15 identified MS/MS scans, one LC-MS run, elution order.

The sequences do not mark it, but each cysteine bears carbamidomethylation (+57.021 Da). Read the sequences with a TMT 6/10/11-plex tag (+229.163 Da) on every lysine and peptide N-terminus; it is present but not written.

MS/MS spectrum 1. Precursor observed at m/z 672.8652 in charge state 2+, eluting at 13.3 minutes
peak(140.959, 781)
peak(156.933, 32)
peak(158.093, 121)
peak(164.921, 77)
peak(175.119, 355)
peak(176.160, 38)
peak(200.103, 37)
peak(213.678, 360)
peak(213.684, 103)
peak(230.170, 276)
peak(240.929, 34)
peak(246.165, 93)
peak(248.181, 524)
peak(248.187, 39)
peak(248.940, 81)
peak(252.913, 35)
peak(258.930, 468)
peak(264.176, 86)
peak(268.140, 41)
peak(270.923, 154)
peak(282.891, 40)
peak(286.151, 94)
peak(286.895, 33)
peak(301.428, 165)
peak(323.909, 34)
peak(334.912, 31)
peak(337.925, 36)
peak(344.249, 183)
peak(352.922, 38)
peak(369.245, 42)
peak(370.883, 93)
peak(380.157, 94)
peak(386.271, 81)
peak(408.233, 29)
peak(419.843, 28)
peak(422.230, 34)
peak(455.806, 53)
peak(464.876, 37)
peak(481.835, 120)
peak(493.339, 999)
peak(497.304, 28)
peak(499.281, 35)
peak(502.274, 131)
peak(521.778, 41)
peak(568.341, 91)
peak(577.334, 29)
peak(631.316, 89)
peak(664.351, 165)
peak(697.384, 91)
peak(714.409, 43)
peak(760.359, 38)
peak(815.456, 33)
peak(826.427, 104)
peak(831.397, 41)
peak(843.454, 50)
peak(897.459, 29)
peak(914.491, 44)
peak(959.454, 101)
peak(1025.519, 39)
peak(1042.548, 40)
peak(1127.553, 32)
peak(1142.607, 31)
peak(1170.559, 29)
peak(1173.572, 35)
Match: RQAEEAQQR
Confidence: 99%
Close rivals: none close
Stretches of unproven order: none
Peak identities:
175.119 y1
502.274 y4
631.316 y5
760.359 y6
831.397 y7
959.454 y8
386.271 b1
714.409 b4
843.454 b5
422.230 b5(2+)
914.491 b6
1042.548 b7
521.778 b7(2+)
158.093 y1-NH3
286.151 y2-NH3
497.304 b2-NH3
568.341 b3-NH3
697.384 b4-NH3
826.427 b5-NH3
897.459 b6-NH3
1025.519 b7-NH3
815.456 a5
664.351 prec-NH3(2+)
230.170 whole tag

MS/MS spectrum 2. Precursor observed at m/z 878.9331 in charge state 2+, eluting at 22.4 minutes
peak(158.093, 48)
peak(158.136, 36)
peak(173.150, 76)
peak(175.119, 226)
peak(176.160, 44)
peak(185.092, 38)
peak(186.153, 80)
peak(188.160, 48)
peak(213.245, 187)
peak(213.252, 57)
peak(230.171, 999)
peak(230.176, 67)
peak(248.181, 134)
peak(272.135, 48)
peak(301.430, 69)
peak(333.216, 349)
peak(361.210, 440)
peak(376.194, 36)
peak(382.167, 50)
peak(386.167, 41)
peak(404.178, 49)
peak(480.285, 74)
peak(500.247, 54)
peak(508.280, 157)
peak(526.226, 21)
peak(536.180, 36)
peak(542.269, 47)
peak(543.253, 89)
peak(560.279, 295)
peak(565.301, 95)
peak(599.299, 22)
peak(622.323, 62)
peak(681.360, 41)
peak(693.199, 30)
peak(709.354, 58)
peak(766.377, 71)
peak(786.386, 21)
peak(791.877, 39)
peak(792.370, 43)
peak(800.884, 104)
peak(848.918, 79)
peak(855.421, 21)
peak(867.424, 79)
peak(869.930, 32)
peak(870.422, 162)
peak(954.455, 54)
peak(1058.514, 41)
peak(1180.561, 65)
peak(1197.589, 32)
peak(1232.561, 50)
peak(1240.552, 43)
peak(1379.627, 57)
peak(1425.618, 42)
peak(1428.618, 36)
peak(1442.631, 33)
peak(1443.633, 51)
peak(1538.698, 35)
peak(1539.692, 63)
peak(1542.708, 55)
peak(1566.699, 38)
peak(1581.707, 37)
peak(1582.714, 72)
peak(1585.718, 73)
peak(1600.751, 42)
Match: MFGGSGTSSRPSSNR
Confidence: 99%
Close rivals: none close
Stretches of unproven order: S9-R10, P11-S12, S13-N14
Peak identities:
175.119 y1
376.194 y3
560.279 y5
361.210 b1
508.280 b2
565.301 b3
622.323 b4
709.354 b5
766.377 b6
867.424 b7
954.455 b8
1197.589 b10
599.299 b10(2+)
791.877 b14(2+)
158.093 y1-NH3
272.135 y2-NH3
542.269 y5-H2O
543.253 y5-NH3
786.386 y7-NH3
1232.561 y13-NH3
1379.627 y14-NH3
1180.561 b10-NH3
333.216 a1
480.285 a2
681.360 a5
869.930 prec-H2O(2+)
870.422 prec-NH3(2+)
185.092 int(PS)
386.167 int(PSSN)
230.171 whole tag

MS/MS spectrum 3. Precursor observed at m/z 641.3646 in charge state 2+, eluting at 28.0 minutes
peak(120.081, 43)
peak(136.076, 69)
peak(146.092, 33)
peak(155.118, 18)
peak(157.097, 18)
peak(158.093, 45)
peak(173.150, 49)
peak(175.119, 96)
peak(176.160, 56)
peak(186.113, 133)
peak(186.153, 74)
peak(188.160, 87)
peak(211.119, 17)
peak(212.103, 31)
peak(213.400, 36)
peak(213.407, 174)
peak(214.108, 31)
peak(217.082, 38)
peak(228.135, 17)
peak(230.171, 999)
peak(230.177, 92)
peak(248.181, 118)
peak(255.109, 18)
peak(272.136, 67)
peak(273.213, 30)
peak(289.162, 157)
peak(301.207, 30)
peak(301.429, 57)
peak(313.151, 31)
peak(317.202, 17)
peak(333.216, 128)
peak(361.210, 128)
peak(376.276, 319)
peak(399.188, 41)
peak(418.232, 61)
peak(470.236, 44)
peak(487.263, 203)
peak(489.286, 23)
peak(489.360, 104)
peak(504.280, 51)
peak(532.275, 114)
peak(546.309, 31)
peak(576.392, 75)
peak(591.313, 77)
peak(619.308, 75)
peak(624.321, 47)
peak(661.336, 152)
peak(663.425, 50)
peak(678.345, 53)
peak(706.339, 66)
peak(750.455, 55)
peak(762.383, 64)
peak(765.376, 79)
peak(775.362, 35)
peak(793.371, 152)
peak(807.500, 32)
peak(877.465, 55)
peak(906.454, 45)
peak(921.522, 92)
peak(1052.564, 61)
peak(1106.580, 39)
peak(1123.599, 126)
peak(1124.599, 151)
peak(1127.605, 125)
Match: MGNSSSIK
Confidence: 99%
Close rivals: none close
Stretches of unproven order: none
Peak identities:
376.276 y1
489.360 y2
576.392 y3
663.425 y4
750.455 y5
921.522 y7
361.210 b1
418.232 b2
532.275 b3
619.308 b4
706.339 b5
793.371 b6
906.454 b7
775.362 b6-H2O
333.216 a1
504.280 a3
591.313 a4
678.345 a5
765.376 a6
230.171 whole tag

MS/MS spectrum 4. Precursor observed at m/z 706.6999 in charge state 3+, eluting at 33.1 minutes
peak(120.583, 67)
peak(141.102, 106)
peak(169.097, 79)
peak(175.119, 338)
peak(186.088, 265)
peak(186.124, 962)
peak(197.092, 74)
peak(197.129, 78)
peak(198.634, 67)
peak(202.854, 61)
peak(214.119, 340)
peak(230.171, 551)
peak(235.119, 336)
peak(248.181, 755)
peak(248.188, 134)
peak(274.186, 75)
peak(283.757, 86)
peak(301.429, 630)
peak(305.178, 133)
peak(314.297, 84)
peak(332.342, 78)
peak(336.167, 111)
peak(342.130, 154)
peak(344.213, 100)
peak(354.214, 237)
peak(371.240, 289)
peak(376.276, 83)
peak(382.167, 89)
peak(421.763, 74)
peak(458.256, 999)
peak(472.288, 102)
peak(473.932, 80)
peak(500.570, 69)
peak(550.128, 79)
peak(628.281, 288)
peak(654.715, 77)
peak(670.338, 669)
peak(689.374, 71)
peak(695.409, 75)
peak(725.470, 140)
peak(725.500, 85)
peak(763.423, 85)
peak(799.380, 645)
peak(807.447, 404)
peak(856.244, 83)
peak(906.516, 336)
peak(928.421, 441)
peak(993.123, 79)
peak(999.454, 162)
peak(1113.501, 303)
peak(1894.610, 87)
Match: NNPDEEANVVTPHTPVR
Confidence: 99%
Close rivals: none close
Stretches of unproven order: P3-D4, T11-P12
Peak identities:
175.119 y1
274.186 y2
371.240 y3
186.124 y3(2+)
472.288 y4
305.178 y5(2+)
807.447 y7
906.516 y8
344.213 b1
458.256 b2
670.338 b4
799.380 b5
928.421 b6
999.454 b7
1113.501 b8
354.214 y3-NH3
689.374 y6-NH3
186.088 int(AN)
197.129 int(PV)
214.119 int(NV)
235.119 int(PH)
336.167 int(TPH)
342.130 int(PDE)
230.171 whole tag

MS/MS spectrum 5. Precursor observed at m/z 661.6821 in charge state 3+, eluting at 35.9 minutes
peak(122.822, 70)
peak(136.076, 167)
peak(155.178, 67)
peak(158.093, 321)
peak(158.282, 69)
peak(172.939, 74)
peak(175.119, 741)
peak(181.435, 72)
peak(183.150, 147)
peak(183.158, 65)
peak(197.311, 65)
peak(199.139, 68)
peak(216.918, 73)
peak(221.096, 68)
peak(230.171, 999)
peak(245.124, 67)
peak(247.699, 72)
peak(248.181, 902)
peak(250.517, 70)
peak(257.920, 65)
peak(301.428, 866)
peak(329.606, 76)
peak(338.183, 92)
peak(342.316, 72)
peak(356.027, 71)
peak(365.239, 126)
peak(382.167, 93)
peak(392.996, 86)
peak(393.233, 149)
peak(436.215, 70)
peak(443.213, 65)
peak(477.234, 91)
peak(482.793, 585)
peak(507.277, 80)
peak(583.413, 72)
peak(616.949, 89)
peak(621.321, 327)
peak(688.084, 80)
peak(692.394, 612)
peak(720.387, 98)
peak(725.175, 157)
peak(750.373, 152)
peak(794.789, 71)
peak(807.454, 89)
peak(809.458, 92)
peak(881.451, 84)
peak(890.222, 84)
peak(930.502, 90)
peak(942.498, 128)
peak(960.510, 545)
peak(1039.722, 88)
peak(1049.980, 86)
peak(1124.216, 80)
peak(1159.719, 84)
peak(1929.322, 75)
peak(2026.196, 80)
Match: YNGGVM(ox)RPLSNLSSSR
Confidence: 99%
Close rivals: none close
Stretches of unproven order: M6-R7, P8-L9, S10-L12
Peak identities:
175.119 y1
436.215 y4
750.373 y7
960.510 y9
393.233 b1
507.277 b2
621.321 b4
720.387 b5
158.093 y1-NH3
245.124 y2-NH3
942.498 y9-H2O
365.239 a1
692.394 a5
136.076 immonium Y
230.171 whole tag

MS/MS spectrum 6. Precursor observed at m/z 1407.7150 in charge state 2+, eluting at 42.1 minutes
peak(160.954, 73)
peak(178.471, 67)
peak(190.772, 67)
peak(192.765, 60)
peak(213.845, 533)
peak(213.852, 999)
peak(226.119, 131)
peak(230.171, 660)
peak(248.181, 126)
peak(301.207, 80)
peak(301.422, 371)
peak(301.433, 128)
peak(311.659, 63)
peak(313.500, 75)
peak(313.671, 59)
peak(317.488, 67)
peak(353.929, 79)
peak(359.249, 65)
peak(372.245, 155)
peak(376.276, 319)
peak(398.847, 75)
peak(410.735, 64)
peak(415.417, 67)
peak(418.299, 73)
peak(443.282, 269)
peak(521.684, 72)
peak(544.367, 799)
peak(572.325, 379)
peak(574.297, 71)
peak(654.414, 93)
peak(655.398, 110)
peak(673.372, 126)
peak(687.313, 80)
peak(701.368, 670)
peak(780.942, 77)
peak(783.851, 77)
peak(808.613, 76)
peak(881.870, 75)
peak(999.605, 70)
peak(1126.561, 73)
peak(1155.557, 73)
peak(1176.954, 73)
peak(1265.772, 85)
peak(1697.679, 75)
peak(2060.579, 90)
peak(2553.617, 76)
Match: AAAEEPQEAAAASDGTAESGVQPAK
Confidence: 90%
Close rivals: none close
Stretches of unproven order: P6-A9, A10-Q22, P23-A24
Peak identities:
376.276 y1
544.367 y3
301.207 b1
372.245 b2
443.282 b3
572.325 b4
701.368 b5
1126.561 b9
359.249 y1-NH3
654.414 y4-H2O
655.398 y4-NH3
673.372 a5
230.171 whole tag

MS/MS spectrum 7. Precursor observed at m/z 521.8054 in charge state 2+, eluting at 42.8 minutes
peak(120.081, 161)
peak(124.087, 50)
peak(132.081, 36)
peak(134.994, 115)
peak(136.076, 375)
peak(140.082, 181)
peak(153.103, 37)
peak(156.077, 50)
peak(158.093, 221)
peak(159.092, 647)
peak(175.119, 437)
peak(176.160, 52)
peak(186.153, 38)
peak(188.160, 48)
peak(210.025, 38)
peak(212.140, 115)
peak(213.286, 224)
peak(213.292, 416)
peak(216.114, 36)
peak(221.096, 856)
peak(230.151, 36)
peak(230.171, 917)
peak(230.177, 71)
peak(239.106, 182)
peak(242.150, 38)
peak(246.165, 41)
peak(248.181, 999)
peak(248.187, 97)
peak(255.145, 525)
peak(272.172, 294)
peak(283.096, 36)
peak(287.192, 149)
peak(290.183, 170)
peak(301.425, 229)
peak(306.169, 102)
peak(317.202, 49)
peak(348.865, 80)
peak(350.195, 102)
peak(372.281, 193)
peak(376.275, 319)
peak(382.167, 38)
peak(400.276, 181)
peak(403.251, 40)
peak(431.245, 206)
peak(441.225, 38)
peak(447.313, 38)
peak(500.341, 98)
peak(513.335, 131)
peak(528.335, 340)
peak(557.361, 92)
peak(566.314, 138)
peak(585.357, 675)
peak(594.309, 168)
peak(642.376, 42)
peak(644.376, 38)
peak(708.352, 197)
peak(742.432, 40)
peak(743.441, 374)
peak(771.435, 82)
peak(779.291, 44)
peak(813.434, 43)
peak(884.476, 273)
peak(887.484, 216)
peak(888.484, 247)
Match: GLQGWPR
Confidence: 98%
Close rivals: none close
Stretches of unproven order: none
Peak identities:
175.119 y1
272.172 y2
287.192 b1
400.276 b2
528.335 b3
585.357 b4
771.435 b5
158.093 y1-NH3
255.145 y2-NH3
441.225 y3-NH3
372.281 a2
500.341 a3
557.361 a4
743.441 a5
159.092 immonium W
230.171 whole tag

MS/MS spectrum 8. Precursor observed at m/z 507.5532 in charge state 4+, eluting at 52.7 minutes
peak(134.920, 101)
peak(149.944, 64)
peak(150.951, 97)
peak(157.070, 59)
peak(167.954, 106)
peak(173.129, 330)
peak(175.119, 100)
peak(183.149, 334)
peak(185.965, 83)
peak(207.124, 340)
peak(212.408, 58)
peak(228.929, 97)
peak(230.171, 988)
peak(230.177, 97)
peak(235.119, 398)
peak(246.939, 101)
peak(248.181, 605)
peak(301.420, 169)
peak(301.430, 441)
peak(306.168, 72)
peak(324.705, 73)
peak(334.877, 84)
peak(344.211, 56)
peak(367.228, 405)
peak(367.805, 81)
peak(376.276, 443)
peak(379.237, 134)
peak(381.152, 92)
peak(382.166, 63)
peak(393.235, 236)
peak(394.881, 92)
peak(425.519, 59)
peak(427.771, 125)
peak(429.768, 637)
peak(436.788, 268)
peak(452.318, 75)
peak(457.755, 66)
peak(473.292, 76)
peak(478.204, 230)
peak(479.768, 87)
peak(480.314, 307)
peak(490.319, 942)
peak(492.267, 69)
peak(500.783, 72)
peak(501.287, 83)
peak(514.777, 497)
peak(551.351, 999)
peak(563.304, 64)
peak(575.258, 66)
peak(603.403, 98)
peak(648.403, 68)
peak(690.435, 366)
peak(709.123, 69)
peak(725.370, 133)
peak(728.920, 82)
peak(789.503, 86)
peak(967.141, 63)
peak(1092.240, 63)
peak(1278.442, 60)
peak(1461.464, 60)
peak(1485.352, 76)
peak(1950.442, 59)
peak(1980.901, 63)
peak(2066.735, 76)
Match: HLAPHENPIVSLNK
Confidence: 99%
Close rivals: none close
Stretches of unproven order: none
Peak identities:
376.276 y1
490.319 y2
603.403 y3
690.435 y4
789.503 y5
367.228 b1
480.314 b2
551.351 b3
648.403 b4
324.705 b4(2+)
393.235 b5(2+)
457.755 b6(2+)
514.777 b7(2+)
563.304 b8(2+)
473.292 y2-NH3
452.318 a2
381.152 int(HEN)
478.204 int(PHEN)
575.258 int(PHENP)
230.171 whole tag

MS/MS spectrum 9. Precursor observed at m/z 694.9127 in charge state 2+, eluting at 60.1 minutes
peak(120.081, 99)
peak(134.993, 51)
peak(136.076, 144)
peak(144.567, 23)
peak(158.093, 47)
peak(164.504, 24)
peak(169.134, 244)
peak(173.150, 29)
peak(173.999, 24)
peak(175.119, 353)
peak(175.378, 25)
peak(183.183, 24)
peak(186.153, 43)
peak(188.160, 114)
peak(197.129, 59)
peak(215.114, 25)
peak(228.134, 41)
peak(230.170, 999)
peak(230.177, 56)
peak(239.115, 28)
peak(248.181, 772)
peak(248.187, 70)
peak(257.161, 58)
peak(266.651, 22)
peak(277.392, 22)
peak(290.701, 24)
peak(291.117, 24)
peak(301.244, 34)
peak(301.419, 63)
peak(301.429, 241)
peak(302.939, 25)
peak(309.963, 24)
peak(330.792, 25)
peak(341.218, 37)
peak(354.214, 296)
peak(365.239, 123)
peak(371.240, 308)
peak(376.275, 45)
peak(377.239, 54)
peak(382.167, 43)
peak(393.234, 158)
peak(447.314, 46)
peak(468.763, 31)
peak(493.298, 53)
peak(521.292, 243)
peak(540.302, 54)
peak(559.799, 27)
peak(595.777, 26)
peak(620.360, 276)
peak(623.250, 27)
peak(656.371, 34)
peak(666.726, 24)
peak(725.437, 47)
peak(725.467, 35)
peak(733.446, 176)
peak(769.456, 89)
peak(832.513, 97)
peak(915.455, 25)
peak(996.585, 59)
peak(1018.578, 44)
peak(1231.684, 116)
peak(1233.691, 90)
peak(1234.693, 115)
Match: YQVLVGEPVR
Confidence: 99%
Close rivals: none close
Stretches of unproven order: G6-E7, P8-V9
Peak identities:
175.119 y1
371.240 y3
656.371 y6
769.456 y7
996.585 y9
393.234 b1
521.292 b2
620.360 b3
733.446 b4
832.513 b5
1018.578 b7
158.093 y1-NH3
257.161 y2-NH3
354.214 y3-NH3
365.239 a1
493.298 a2
341.218 int(QVL)
136.076 immonium Y
230.170 whole tag

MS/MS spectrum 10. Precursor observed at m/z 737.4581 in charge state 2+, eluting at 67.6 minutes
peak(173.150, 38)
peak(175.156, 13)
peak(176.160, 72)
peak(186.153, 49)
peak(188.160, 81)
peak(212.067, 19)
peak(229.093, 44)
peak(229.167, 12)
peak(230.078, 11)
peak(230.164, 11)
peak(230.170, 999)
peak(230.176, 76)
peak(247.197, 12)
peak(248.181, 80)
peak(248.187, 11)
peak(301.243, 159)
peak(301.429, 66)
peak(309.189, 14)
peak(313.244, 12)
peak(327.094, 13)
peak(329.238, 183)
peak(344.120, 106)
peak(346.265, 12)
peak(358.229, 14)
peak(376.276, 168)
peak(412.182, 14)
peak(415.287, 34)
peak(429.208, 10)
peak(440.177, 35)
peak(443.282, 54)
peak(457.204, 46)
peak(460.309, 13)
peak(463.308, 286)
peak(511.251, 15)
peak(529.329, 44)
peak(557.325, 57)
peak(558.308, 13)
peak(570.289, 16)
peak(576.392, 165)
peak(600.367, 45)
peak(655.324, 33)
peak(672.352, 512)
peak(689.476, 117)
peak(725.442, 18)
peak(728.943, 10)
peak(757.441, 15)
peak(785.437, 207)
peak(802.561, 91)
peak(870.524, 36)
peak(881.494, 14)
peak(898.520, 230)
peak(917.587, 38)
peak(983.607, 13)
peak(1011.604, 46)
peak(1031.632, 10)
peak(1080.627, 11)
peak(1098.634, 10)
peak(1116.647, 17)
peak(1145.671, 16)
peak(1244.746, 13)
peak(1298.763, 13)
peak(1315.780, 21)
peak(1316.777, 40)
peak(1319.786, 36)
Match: VNNDLLISK
Confidence: 99%
Close rivals: none close
Stretches of unproven order: none
Peak identities:
376.276 y1
463.308 y2
576.392 y3
689.476 y4
802.561 y5
917.587 y6
1031.632 y7
1145.671 y8
329.238 b1
443.282 b2
557.325 b3
672.352 b4
785.437 b5
898.520 b6
1011.604 b7
1098.634 b8
655.324 b4-NH3
881.494 b6-NH3
1080.627 b8-H2O
301.243 a1
415.287 a2
529.329 a3
757.441 a5
870.524 a6
983.607 a7
728.943 prec-NH3(2+)
229.093 int(NN)
230.078 int(ND)
344.120 int(NND)
457.204 int(NNDL)
230.170 whole tag

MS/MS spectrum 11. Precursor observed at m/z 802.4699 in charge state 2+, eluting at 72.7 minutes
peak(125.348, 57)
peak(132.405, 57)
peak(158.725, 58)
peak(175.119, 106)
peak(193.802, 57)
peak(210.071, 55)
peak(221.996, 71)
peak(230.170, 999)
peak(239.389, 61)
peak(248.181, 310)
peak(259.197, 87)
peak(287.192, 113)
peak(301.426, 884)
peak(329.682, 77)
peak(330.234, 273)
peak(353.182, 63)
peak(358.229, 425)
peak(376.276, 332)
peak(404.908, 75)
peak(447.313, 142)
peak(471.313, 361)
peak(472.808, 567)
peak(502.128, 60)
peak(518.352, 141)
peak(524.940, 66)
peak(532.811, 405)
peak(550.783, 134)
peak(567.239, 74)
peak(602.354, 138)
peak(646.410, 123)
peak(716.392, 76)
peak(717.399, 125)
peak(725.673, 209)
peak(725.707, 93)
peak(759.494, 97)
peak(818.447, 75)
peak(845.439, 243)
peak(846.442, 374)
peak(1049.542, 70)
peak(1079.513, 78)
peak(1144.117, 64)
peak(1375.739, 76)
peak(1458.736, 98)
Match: GALMNEIQAAK
Confidence: 99%
Close rivals: none close
Stretches of unproven order: none
Peak identities:
376.276 y1
447.313 y2
518.352 y3
646.410 y4
759.494 y5
287.192 b1
358.229 b2
471.313 b3
602.354 b4
716.392 b5
845.439 b6
259.197 a1
330.234 a2
230.170 whole tag

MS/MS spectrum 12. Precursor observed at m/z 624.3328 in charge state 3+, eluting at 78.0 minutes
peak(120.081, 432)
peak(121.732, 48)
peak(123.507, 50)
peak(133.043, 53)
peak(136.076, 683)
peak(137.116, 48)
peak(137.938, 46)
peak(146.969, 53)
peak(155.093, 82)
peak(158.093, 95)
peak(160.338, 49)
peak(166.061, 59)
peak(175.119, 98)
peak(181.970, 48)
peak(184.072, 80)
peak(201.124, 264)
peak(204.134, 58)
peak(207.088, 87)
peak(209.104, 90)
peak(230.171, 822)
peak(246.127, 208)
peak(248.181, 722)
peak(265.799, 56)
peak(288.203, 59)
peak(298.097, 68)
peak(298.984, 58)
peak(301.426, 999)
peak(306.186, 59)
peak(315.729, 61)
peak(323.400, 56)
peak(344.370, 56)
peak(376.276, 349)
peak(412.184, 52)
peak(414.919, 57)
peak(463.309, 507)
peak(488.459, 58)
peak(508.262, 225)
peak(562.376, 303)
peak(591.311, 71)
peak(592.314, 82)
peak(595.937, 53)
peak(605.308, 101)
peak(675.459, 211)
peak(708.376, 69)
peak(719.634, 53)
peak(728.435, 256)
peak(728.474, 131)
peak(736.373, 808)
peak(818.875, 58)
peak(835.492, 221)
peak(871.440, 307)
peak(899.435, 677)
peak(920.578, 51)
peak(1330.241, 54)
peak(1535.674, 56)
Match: YDDLYHCLVSK
Confidence: 99%
Close rivals: none close
Stretches of unproven order: Y1-D2, D3-L4
Peak identities:
376.276 y1
463.309 y2
562.376 y3
675.459 y4
835.492 y5
508.262 b2
736.373 b4
899.435 b5
708.376 a4
871.440 a5
133.043 immonium C(cam)
136.076 immonium Y
230.171 whole tag

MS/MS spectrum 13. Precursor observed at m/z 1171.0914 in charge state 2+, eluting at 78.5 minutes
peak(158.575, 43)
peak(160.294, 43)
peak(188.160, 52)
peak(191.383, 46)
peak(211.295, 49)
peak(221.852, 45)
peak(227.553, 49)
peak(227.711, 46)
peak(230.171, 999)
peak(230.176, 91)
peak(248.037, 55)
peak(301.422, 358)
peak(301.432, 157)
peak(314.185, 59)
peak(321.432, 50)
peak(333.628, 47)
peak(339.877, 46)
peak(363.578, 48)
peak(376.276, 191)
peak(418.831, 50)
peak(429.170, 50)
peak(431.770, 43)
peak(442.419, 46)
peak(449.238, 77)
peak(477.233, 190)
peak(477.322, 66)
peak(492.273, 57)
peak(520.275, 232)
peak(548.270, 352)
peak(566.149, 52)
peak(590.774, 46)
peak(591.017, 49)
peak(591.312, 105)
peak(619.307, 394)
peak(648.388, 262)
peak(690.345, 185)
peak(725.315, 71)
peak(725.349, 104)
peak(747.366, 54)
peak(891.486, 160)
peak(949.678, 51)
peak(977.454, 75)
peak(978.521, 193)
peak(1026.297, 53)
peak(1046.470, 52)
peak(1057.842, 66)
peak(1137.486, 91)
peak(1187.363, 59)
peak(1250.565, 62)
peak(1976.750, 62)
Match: SCAAAGTECLISGWGNTK
Confidence: 99%
Close rivals: none close
Stretches of unproven order: S1-C2, T7-E8, G13-W14, G15-N16
Peak identities:
376.276 y1
477.322 y2
648.388 y4
891.486 y6
978.521 y7
477.233 b2
548.270 b3
619.307 b4
690.345 b5
747.366 b6
977.454 b8
1137.486 b9
1250.565 b10
449.238 a2
520.275 a3
591.312 a4
230.171 whole tag

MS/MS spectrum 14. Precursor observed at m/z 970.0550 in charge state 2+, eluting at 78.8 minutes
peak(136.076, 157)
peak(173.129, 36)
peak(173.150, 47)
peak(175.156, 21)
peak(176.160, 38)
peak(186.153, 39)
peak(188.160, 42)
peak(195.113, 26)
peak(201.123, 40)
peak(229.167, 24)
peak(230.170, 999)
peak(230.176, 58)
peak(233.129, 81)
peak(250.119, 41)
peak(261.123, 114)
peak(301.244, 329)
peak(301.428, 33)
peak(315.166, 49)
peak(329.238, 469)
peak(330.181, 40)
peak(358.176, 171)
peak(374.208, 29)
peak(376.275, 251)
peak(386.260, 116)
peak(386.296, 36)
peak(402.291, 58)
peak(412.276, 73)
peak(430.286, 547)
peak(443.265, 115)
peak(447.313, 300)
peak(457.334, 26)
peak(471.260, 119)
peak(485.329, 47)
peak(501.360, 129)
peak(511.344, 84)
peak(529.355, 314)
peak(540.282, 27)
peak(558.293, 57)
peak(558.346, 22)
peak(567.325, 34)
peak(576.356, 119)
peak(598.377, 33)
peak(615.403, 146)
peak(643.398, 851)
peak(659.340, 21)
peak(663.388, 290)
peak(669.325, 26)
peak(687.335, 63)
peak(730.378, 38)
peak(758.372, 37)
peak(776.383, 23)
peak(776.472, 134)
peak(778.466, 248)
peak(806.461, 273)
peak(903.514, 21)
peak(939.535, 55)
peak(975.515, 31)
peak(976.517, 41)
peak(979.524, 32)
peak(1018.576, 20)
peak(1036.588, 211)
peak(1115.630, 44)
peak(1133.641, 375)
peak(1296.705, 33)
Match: VTVNYPPYISEAK
Confidence: 99%
Close rivals: none close
Stretches of unproven order: none
Peak identities:
376.275 y1
447.313 y2
576.356 y3
663.388 y4
776.472 y5
939.535 y6
1036.588 y7
1133.641 y8
567.325 y8(2+)
1296.705 y9
329.238 b1
430.286 b2
529.355 b3
643.398 b4
806.461 b5
903.514 b6
558.346 y3-H2O
1018.576 y7-H2O
1115.630 y8-H2O
412.276 b2-H2O
511.344 b3-H2O
301.244 a1
402.291 a2
501.360 a3
615.403 a4
778.466 a5
173.129 int(TV-CO)
195.113 int(PP)
201.123 int(TV)
233.129 int(YP-CO)
261.123 int(YP)
315.166 int(TVN)
358.176 int(YPP)
374.208 int(PYI)
471.260 int(PPYI)
558.293 int(PPYIS)
687.335 int(PPYISE)
136.076 immonium Y
230.170 whole tag

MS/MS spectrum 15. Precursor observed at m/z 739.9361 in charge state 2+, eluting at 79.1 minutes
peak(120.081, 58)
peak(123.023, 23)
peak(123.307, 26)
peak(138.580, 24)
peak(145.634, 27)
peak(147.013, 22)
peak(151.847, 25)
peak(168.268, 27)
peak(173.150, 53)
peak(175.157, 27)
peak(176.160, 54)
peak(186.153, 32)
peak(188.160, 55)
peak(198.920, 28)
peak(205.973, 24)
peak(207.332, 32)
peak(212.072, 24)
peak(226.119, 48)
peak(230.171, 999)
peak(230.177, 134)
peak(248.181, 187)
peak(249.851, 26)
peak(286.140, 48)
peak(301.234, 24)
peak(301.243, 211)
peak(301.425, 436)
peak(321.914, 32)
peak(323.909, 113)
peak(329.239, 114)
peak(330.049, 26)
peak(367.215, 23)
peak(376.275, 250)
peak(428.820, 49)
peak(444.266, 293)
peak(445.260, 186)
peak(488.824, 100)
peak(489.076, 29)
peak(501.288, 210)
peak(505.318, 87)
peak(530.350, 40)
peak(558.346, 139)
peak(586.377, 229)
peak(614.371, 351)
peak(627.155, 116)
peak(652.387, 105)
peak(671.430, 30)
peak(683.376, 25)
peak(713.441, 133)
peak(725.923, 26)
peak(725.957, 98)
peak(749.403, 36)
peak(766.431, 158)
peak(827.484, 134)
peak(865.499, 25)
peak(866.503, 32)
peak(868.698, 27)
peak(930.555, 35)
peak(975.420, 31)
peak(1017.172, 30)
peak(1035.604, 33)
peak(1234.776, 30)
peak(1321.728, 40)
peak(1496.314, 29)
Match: VDGLVNFEK
Confidence: 99%
Close rivals: none close
Stretches of unproven order: none
Peak identities:
376.275 y1
505.318 y2
652.387 y3
766.431 y4
865.499 y5
1035.604 y7
329.239 b1
444.266 b2
501.288 b3
614.371 b4
713.441 b5
827.484 b6
749.403 y4-NH3
301.243 a1
586.377 a4
286.140 int(DGL)
120.081 immonium F
230.171 whole tag

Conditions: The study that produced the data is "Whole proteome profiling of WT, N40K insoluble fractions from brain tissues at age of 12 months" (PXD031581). Sample origin: Mus musculus. Peptides were generated by digestion with trypsin. Spectra were recorded on Q Exactive HF using HCD fragmentation.